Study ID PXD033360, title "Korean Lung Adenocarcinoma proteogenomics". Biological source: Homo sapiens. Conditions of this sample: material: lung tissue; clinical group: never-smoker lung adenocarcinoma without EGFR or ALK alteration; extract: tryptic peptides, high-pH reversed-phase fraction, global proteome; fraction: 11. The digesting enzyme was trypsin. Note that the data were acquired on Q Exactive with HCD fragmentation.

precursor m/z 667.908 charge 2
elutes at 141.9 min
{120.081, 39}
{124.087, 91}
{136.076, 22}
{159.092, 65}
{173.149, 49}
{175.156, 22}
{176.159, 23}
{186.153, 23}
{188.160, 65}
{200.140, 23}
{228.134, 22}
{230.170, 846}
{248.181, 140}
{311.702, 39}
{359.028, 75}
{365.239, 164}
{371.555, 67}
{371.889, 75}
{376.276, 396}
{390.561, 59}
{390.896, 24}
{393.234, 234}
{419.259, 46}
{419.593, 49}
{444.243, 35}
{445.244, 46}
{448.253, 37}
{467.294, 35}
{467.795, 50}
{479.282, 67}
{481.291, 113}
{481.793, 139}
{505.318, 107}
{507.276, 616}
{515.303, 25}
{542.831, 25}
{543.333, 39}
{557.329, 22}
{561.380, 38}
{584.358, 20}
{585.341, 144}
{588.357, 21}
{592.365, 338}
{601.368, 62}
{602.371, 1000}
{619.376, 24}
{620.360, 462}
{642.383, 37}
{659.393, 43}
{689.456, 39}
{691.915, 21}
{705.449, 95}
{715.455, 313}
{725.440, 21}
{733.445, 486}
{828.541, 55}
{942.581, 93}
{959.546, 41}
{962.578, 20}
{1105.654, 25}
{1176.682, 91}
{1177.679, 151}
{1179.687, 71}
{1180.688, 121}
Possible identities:
1. [TMT6plex]-YNLLPEK[TMT6plex], probability 50%
2. [TMT6plex]-YNILPEK[TMT6plex], probability 50%
Peak identities (first sequence):
376.276,y1+
505.318,y2+
602.371,y3+
715.455,y4+
828.541,y5+
942.581,y6+
393.234,b1+
507.276,b2+
620.360,b3+
733.445,b4+
959.546,b6+
584.358,y3-H2O+
585.341,y3-NH3+
365.239,a1+
479.282,a2+
592.365,a3+
705.449,a4+
659.393,prec-NH3++
200.140,internal NL-CO
228.134,internal NL
136.076,Imm-Y
230.170,intact tag